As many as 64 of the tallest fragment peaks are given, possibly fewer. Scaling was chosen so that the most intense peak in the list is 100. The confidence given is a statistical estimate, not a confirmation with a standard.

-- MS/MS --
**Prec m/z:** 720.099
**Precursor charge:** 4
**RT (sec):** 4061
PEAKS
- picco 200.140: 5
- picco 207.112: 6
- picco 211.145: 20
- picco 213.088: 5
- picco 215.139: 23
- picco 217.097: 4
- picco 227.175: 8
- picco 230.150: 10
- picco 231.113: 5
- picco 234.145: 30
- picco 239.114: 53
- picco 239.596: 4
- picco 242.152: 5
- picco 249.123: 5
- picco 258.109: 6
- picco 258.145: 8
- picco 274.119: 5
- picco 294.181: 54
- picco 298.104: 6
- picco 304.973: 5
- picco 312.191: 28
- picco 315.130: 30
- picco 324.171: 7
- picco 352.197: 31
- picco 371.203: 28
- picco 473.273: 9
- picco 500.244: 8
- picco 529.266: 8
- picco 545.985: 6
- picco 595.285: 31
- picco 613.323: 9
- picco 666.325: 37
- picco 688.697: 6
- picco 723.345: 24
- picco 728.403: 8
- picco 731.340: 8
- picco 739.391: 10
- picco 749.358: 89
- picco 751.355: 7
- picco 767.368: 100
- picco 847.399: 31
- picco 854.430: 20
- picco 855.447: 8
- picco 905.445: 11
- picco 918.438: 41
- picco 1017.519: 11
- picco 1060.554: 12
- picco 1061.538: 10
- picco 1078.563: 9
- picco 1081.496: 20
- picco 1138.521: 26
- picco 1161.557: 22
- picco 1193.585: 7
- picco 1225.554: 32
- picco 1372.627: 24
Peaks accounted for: y2 +SK at 234.15 | y3 +H at 371.20 | y4 +E at 500.24 | y5 +L at 613.32 | y7 +SM[+15.9949] at 847.40 | y8 +A at 918.44 | y9 +Y at 1081.50 | y10 +G at 1138.52 | y11 +S at 1225.55 | y12 +F at 1372.63 | b2 +TH at 239.11 | b3 +L at 352.20 | b5 +QD at 595.29 | b6 +A at 666.33 | b7 +T at 767.37 | b10 +PLT at 1078.56 | y11-CH4SO at 1161.56 | b7-H2O at 749.36 | b10-H2O at 1060.55 | b10-NH3 at 1061.54 | PL internal at 211.15 | LT internal at 215.14 | LQ internal at 242.15 | QE internal at 258.11 | TPL-H2O internal at 294.18 | TPL internal at 312.19 | QDA internal at 315.13
Putative peptide: THLQDATPLTLGQEFSGYASM[+15.9949]LEHSK
Confidence in the match: 0.99
Mods: oxidation on M21; Formula: C125H193N33O43S; Calculated monoisotopic mass: 2876.3651 Da; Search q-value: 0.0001; Protein: Fumarate hydratase class II (fumC, O25883); Residues: 186-211; Precursor neutral mass: 2876.367 Da; Stretches of unproven order: T1-H2, Q4-D5, P8-T10, L11-E14, S20-M21, S25-K26

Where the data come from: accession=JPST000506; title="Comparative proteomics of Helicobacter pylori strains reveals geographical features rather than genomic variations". Experimental condition: organism: Helicobacter pylori. Proteolytic enzyme: trypsin.